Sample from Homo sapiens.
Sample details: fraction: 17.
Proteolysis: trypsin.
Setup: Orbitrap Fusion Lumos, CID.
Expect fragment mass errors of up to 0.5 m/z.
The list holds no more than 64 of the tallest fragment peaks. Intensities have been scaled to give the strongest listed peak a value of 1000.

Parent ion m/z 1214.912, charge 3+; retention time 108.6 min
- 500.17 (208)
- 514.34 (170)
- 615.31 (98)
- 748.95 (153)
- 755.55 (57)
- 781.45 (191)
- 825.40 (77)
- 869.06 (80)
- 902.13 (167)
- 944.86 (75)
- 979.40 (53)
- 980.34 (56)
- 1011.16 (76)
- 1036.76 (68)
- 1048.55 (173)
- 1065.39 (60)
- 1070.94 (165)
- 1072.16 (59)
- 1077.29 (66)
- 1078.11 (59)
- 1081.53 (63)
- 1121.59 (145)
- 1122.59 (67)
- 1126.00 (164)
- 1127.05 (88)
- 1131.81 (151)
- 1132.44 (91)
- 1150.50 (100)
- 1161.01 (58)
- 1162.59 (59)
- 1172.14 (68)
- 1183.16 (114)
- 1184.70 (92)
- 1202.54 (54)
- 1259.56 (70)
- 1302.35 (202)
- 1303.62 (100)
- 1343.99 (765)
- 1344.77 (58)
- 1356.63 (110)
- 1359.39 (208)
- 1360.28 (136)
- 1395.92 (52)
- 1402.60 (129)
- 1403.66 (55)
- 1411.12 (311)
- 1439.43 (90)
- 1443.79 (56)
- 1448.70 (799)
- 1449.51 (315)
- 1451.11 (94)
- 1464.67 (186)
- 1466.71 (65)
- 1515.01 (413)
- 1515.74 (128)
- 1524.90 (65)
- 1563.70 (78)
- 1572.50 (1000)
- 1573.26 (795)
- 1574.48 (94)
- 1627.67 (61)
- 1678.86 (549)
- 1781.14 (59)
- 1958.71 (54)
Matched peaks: 500.17 is y4, 615.31 is y5, 755.55 is b12++, 979.40 is b15++, 1131.81 is y19++, 1162.59 is b9-H2O, 1343.99 is b22++, 1402.60 is y12, 1403.66 is y12 13C, 1515.01 is b25++, 1515.74 is y13, 1572.50 is y14 or b26++
First choice: [TMT6plex]-AVGEPMRPLAEEC[Carbamidomethyl]C[Carbamidomethyl]QLGLGLC[Carbamidomethyl]DQVDDPDLR (prob. 90%)
Monoisotopic mass: 3641.7149 Da
Explained intensity: 30%
Cleavages seen: 8 of 29
Protein's organism: Homo sapiens
Observed mass: 3641.714 Da